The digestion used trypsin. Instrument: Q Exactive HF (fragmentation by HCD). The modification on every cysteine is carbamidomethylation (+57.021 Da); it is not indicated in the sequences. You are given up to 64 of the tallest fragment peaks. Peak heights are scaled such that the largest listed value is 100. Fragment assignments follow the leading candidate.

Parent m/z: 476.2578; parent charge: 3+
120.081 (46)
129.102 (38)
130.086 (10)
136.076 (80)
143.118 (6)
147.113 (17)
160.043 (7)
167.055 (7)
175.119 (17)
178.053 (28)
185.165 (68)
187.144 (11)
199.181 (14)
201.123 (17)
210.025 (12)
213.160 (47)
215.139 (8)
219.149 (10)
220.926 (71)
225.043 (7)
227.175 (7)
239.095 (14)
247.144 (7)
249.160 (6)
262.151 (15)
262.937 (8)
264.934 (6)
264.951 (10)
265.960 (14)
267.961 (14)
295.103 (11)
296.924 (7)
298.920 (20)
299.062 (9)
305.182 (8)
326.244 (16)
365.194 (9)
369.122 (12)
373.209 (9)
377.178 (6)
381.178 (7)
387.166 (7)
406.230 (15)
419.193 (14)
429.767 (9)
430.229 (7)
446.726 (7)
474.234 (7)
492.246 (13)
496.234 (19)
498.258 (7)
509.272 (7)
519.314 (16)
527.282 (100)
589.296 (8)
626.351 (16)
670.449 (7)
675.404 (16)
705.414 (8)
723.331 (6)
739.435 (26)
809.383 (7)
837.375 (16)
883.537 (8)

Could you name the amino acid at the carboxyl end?
K, that is, lysine.

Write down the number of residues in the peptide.
13 residues in total.

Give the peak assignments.
136.076 (Y immonium), 120.081 (F immonium), 129.102 (y1-H2O), 147.113 (y1), 201.123 (y2-NH3), 675.404 (y7), 519.314 (y5), 406.230 (y4), 492.246 (b4), 130.086 (y1-NH3), 305.182 (y3), 589.296 (b5), 474.234 (b4-H2O), 809.383 (b7)

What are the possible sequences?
{"KEFSPYGVITSAK": 0.99}
Further peaks fit a co-eluting peptide: VLLVPGPEK (2+, m/z 476.30): 213.160 (b2), 326.244 (b3), 373.209 (y3), 430.229 (y4), 527.282 (y5), 626.351 (y6), 739.435 (y7)